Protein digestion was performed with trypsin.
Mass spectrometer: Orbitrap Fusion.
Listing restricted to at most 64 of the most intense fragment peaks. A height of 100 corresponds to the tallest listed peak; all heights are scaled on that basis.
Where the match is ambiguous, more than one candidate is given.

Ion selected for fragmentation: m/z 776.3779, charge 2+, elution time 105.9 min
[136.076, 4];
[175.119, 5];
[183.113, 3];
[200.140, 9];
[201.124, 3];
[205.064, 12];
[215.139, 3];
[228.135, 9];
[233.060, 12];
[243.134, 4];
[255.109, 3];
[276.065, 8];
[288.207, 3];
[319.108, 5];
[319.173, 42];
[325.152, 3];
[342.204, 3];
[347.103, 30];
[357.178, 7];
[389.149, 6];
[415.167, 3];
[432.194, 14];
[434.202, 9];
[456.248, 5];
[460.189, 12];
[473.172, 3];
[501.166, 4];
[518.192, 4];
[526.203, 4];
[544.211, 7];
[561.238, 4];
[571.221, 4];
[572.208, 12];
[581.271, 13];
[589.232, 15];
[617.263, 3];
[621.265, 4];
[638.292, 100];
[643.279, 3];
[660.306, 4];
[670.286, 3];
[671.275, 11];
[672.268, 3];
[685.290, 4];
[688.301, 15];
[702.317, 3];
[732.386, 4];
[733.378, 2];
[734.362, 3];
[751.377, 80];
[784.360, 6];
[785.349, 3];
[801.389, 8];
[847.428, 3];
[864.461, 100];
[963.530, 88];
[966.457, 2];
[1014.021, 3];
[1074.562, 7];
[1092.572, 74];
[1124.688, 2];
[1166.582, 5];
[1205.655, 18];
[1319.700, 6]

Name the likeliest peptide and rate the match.
AC[+58.0055]NLEVILGFDGSR [99%]

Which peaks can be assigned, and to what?
y1 (175.119); internal NL-CO (200.140); a2 (205.064); internal LE-CO (215.139); internal NL (228.135); b2 (233.060); internal LE (243.134); internal C[+58.0055]N (276.065); a3 (319.108); y3 (319.173); internal LEV (342.204); b3 (347.103); internal NLE (357.178); internal C[+58.0055]NL (389.149); a4 (432.194); y4 (434.202); internal NLEV (456.248); b4 (460.189); internal C[+58.0055]NLE (518.192); a5 (561.238); b5-H2O (571.221); b5-NH3 (572.208); y5 (581.271); b5 (589.232); y6-NH3 (621.265); y6 (638.292); a6 (660.306); b6-H2O (670.286); b6-NH3 (671.275); b6 (688.301); y7 (751.377); b7-NH3 (784.360); b7 (801.389); y8-NH3 (847.428); y8 (864.461); y9 (963.530); y10-H2O (1074.562); y10 (1092.572); y11 (1205.655); y12 (1319.700)

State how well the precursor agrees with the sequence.
The expected m/z is 776.3772, making the error +0.9 ppm.

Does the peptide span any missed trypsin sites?
Missed sites: 0.

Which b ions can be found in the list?
b2, b3, b4, b5, b6 and b7.

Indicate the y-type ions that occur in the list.
y1, y3, y4, y5, y6, y7, y8, y9, y10, y11 and y12.